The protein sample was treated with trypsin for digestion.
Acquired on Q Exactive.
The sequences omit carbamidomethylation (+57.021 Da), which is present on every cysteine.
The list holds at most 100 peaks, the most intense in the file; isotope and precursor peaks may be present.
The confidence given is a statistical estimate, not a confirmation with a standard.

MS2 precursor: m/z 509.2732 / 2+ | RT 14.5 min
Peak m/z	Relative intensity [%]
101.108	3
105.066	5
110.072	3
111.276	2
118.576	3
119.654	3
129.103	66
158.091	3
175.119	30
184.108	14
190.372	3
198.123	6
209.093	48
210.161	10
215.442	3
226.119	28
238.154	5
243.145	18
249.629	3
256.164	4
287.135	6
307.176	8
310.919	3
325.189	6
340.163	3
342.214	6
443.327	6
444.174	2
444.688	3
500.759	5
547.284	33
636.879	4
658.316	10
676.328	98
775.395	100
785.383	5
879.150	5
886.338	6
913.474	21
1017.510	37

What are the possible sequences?
NKVETAAER (fairly confident)

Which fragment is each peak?
K immonium 101.108, y1-NH3 158.091, y1 175.119, b2-NH3 226.119, b2 243.145, y2-NH3 287.135, b3-NH3 325.189, b3 342.214, precursor-NH3++ 500.759, y5 547.284, y6-H2O 658.316, y6 676.328, y7 775.395